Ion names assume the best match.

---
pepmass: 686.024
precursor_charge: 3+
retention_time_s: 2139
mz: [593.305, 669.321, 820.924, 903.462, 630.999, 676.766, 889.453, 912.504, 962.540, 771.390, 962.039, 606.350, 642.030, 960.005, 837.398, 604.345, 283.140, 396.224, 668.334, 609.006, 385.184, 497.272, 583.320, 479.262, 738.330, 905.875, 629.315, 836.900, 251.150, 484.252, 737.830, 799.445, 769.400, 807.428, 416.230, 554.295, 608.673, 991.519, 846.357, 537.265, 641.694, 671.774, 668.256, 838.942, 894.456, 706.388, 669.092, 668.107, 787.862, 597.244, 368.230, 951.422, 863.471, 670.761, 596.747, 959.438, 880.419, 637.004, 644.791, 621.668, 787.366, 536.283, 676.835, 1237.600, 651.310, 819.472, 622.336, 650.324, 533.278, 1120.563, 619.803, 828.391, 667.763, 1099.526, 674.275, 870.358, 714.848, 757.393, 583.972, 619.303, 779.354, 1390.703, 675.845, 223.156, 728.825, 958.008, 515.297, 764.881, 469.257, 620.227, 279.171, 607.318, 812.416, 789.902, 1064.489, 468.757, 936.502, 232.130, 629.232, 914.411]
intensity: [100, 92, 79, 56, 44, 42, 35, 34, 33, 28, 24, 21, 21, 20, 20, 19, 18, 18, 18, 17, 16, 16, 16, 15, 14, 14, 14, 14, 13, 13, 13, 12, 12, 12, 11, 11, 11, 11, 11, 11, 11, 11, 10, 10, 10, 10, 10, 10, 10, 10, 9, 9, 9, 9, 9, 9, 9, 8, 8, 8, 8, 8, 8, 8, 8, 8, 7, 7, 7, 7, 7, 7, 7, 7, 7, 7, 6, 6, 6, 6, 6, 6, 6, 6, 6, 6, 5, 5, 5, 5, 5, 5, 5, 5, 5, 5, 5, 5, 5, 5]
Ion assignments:
223.156,a2
251.150,b2
279.171,y2
416.230,y3
468.757,y8++
469.257,y8++ iso1
479.262,b4
515.297,y4
533.278,y9++
607.318,b5
619.303,y11++
619.803,y11++ iso1
629.315,b11++
675.845,y12++
706.388,b6
714.848,b13++
771.390,b14++
799.445,y7
812.416,b15-NH3++
819.472,b7
820.924,b15++
838.942,y15++
889.453,b16++
894.456,y16-H2O++
903.462,y16++
936.502,y8
960.005,y17++
991.519,b9
1120.563,b10
1237.600,y11
Leading candidate: HIEVQVIGDEHGNIVHLF, probability 0.99
Mods: none | Formula: C93H142N26O27 | Theoretical neutral mass: 2055.0538 Da | Explained intensity: 29% | Source protein: Pyruvate carboxylase (pycA, A0A0H3JRU9) | Species: Staphylococcus aureus | Observed mass: 2055.050 Da

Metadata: Species of origin: Staphylococcus aureus. The peptides result from digestion with trypsin. Spectra were recorded on LTQ Orbitrap using CID fragmentation.